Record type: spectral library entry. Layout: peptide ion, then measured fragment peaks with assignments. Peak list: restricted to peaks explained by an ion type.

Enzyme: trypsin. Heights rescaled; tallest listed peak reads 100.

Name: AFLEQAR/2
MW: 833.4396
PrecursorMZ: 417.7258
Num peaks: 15
120.081 11 imm. F
175.118 1 y1
191.117 17 a2
219.113 15 b2
243.132 2 y4-H2O^2
246.155 2 y2
332.197 3 b3
374.215 12 y3
409.219 2 parent-NH3^2
485.246 3 y4-H2O
503.255 42 y4
599.315 2 y5-NH3
616.341 100 y5
763.414 3 y6
834.448 21 parent
Confidence in the match: confident

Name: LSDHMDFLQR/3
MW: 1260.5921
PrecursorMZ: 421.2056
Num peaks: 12
110.072 17 imm. H
120.081 19 imm. F
173.129 100 a2
303.182 20 y2
416.259 17 y3
563.327 24 y4
678.356 33 y5
699.268 7 b6
809.403 45 y6
846.336 19 b7
946.465 24 y7
1148.521 83 y9
Confidence in the match: confident

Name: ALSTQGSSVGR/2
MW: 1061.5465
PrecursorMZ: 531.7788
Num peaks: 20
157.132 16 a2
185.132 15 b2
232.139 11 y2
331.215 7 y3
345.683 6 y7^2
355.192 6 b4-H2O
418.241 10 y4
483.254 8 b5-H2O
501.273 12 b5
505.268 12 y5
522.776 16 parent-H2O^2
562.299 56 y6
690.352 53 y7
714.353 5 b8-H2O
773.396 7 y8-H2O
791.396 33 y8
814.408 3 b9-NH3
860.421 8 y9-H2O
878.429 100 y9
1062.558 82 parent
Confidence in the match: confident